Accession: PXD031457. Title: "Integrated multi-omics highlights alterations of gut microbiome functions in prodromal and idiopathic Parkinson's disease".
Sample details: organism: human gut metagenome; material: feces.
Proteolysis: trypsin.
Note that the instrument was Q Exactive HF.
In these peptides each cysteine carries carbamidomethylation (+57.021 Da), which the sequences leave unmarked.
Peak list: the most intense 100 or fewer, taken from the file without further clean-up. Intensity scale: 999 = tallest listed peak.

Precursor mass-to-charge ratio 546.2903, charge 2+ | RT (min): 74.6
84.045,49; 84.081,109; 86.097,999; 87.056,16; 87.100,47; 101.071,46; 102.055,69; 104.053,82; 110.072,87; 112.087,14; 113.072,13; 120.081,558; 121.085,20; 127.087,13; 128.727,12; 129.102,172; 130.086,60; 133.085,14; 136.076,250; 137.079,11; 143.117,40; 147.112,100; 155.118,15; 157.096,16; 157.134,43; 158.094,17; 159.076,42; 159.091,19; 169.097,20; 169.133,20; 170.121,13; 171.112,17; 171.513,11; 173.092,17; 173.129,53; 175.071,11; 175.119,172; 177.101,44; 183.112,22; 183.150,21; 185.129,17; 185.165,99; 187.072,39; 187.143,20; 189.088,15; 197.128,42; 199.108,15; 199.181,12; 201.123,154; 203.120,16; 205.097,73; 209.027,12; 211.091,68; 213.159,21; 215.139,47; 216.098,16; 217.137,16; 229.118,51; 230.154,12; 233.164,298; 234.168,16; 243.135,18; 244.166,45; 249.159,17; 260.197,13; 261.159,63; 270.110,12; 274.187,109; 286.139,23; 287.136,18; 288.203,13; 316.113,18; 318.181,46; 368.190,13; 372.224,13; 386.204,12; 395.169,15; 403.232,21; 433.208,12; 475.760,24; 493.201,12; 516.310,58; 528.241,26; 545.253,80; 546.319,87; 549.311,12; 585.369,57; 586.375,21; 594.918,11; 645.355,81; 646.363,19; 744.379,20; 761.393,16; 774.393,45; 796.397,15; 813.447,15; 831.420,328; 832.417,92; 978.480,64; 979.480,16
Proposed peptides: {"LFGEEIEVR": "99%"}
PTMs: none
Formula: C49H78N12O16
Theoretical neutral mass: 1090.5659 Da
Mass error: +0.2 ppm
Intensity explained: 62%
Bonds covered: 8 of 8
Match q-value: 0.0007
Residues the ladder does not order: none
Fragment annotation: 84.045 -> imm(E-H2O) | 86.097 -> imm(L/I) | 87.100 -> imm(L/I) isotope | 102.055 -> imm(E) | 112.087 -> imm(R-NH3) | 120.081 -> imm(F) | 121.085 -> imm(F) isotope | 158.094 -> y(1)-NH3 | 159.076 -> internal-GE-CO | 175.119 -> y(1) | 177.101 -> internal-FG-CO | 187.072 -> internal-GE | 201.123 -> internal-EV-CO | 205.097 -> internal-FG | 215.139 -> internal-EI-CO | 229.118 -> internal-EV | 233.164 -> a(2) | 234.168 -> a(2) isotope | 243.135 -> internal-EI | 261.159 -> b(2) | 274.187 -> y(2) | 316.113 -> internal-GEE | 318.181 -> b(3) | 386.204 -> y(3)-NH3 | 403.232 -> y(3) | 516.310 -> y(4) | 645.355 -> y(5) | 646.363 -> y(5) isotope | 774.393 -> y(6) | 831.420 -> y(7) | 832.417 -> y(7) isotope | 978.480 -> y(8) | 979.480 -> y(8) isotope